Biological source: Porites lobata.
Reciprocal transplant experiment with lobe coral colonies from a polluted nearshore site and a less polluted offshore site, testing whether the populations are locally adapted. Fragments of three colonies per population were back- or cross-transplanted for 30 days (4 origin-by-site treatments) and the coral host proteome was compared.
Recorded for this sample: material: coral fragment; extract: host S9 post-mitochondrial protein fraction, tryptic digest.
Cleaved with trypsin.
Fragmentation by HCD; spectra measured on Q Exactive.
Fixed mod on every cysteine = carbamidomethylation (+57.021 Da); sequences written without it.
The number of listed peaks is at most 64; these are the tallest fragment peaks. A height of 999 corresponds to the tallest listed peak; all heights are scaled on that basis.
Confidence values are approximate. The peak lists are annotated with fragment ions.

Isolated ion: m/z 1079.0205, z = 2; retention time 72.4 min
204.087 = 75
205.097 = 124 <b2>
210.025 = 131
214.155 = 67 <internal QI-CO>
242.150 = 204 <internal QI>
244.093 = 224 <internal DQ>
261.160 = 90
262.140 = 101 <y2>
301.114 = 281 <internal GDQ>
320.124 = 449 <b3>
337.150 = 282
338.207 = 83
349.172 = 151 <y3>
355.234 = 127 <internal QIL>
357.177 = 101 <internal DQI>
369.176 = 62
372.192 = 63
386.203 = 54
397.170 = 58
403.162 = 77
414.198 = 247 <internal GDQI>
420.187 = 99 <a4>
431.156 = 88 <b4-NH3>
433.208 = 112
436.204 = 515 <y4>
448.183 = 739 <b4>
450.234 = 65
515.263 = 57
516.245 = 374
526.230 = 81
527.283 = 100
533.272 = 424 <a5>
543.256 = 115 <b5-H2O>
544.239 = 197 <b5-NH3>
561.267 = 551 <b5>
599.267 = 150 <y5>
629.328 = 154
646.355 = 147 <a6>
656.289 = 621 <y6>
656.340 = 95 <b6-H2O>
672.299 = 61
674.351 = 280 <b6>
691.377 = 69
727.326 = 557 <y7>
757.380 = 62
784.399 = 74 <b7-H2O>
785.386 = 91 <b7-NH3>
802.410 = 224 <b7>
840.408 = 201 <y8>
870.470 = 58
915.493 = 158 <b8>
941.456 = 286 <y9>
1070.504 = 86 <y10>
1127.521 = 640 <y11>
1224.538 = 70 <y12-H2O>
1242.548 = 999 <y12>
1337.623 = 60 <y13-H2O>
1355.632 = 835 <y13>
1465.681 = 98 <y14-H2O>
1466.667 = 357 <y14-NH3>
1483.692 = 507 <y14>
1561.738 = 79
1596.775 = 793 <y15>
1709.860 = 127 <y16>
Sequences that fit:
1. FGDQILQIDGETLAGYSSDK | 0.99
PTMs: none | Elemental formula: C94H145N23O35 | Error: -0.4 ppm | Bonds covered: 17 of 19 | Protein: PDZ domain-containing protein (PLOB_00027913, A0ABN8NTI1) | Neutral mass: 2156.026 Da